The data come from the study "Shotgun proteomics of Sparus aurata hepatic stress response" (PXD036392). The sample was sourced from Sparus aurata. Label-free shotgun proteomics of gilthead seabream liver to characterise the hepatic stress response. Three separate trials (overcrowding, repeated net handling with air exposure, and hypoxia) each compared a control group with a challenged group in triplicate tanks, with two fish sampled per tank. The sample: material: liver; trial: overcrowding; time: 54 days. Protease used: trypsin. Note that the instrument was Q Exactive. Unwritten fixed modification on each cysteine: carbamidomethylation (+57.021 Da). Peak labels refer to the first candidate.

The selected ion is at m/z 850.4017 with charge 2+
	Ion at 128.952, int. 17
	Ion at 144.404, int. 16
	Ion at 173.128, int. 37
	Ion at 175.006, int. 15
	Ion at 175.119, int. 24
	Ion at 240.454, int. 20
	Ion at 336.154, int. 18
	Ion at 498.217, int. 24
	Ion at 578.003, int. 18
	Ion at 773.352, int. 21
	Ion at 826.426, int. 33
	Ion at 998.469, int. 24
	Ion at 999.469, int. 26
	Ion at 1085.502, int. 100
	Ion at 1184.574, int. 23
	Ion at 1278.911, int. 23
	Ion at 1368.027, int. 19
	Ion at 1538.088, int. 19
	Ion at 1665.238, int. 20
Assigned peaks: a2 at 173.13 | y1 at 175.12 | b5-18 at 498.22 | y7 at 826.43 | y9 at 998.47 | y9 13C at 999.47 | y10 at 1085.50 | y11 at 1184.57
Matches: {"SLEDAVSGDTSGMFKR": 0.90}
PTMs: none; Formula: C70H114N20O27S; Monoisotopic mass: 1698.7883 Da; Explained intensity: 59%; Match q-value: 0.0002; Protein match: Annexin (ANXA4, A0A671WMU2); Position in protein: 157-172; Precursor neutral mass: 1698.789 Da; Order taken from the database: S1-A5, G8-D9, T10-K15